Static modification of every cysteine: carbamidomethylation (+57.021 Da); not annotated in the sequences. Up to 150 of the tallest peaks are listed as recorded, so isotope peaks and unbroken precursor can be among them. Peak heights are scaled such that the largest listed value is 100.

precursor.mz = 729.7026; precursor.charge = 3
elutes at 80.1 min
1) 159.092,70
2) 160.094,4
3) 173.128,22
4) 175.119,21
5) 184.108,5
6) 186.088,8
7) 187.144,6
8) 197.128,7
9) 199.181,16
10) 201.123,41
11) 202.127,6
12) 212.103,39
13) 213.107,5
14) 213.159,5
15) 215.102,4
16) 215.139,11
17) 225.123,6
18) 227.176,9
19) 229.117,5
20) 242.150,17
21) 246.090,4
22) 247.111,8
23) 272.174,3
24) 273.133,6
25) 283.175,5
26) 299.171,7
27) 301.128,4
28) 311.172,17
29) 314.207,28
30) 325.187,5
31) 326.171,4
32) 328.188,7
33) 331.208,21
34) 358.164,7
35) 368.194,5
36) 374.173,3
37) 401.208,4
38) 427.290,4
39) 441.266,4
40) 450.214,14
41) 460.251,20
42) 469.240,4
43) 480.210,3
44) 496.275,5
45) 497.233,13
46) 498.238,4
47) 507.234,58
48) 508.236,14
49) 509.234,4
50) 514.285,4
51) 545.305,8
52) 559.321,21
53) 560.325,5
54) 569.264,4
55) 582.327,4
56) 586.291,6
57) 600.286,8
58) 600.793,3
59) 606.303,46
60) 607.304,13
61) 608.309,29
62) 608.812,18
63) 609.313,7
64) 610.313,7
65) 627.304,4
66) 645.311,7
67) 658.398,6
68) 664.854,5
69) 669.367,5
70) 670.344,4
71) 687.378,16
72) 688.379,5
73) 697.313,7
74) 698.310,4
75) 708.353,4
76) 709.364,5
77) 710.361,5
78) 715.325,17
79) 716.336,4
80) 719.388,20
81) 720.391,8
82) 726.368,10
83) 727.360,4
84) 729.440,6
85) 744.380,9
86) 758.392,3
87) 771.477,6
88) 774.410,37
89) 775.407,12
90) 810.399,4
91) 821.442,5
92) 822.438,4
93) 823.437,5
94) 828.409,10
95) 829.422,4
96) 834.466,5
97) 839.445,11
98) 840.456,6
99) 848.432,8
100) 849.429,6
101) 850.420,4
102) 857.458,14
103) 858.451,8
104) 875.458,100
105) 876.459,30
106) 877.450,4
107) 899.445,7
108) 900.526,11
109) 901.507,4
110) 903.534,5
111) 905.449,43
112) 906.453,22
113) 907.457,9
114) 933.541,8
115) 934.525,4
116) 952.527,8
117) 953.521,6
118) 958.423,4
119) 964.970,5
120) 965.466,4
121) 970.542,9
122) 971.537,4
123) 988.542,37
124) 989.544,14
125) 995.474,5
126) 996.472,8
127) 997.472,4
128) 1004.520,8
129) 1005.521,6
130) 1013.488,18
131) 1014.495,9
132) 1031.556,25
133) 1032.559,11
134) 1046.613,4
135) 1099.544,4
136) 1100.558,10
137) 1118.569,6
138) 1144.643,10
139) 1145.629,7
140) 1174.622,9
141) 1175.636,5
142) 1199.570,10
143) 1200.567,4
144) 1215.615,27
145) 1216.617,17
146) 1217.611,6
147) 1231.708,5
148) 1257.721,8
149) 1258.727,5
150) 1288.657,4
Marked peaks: 159.092 imm. W; 160.094 imm. W M+1; 175.119 y1; 225.123 b2-NH3; 242.150 b2; 299.171 b3; 331.208 y3; 460.251 y4; 559.321 y5; 560.325 y5 M+1; 669.367 y6-H2O; 687.378 y6; 688.379 y6 M+1; 697.313 b7-H2O; 715.325 b7; 774.410 y7; 775.407 y7 M+1; 810.399 b8-H2O; 828.409 b8; 850.420 y15-NH3^2; 875.458 y8; 876.459 y8 M+1; 899.445 b9; 964.970 y18-NH3^2; 965.466 y18-NH3^2 M+1; 988.542 y9; 989.544 y9 M+1; 995.474 b10-H2O; 1013.488 b10; 1014.495 b10 M+1; 1174.622 y10; 1199.570 b11; 1200.567 b11 M+1; 1288.657 y11
Plausible peptides:
#1 IQGTADEIANWLTSQVEGVR (confidence 0.90)
Mods: none
Calculated monoisotopic mass: 2186.0968 Da
Mass error: -4.9 ppm
Explained intensity: 34%
Bond coverage: 14 of 19
Protein match: NodB homology domain-containing protein (PSYICH_LOCUS761, A0A9P0G6C4)
Position in protein: 245-264
Taxon: Psylliodes chrysocephalus
Precursor neutral mass: 2186.086 Da
Residues whose order the peaks leave open: I1-Q2, T4-E7, G18-V19
Probable second peptide in the scan: TVLIMELINNVAK [z=2] - 201.123 b2; 314.207 b3; 427.290 b4; 545.305 y5; 771.477 y7; 1031.556 y9; 1144.643 y10; 1257.721 y11

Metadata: The sample was obtained from Psylliodes chrysocephalus. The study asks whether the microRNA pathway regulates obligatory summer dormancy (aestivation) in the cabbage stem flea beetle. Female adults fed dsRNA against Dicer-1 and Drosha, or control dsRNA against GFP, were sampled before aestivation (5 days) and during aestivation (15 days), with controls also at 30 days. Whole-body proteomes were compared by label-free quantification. Sample conditions: material: whole body, adult females (pool of 4). Cleaved with trypsin. Instrument: Q Exactive; fragmentation: HCD.